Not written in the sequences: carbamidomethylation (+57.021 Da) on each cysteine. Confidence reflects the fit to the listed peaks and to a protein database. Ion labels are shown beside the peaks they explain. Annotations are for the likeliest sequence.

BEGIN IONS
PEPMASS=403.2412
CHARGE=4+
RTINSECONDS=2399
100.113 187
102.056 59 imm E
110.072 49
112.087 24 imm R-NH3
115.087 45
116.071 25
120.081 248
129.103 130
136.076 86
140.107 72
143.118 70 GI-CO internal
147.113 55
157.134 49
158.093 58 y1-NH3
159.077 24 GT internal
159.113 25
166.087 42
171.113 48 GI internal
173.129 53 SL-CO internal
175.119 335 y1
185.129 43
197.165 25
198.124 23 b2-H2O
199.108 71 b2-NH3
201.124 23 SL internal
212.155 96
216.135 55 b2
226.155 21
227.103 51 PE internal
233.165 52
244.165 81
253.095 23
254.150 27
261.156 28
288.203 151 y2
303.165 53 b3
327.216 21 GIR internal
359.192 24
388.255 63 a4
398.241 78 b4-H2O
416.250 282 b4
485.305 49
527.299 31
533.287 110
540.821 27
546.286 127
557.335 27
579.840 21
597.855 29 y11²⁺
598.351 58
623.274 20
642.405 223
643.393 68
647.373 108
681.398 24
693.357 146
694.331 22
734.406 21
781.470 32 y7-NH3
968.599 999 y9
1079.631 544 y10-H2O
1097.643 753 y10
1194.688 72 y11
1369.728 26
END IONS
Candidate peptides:
- KSSLPEGIRPGTVLR (confidence 99%)
Modifications: none; Molecular formula: C70H124N22O21; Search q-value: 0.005; Neutral mass: 1608.936 Da; Peptide ends: one end was not made by the enzyme

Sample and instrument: Proteolytic enzyme: trypsin. The spectra were recorded on Q Exactive HF.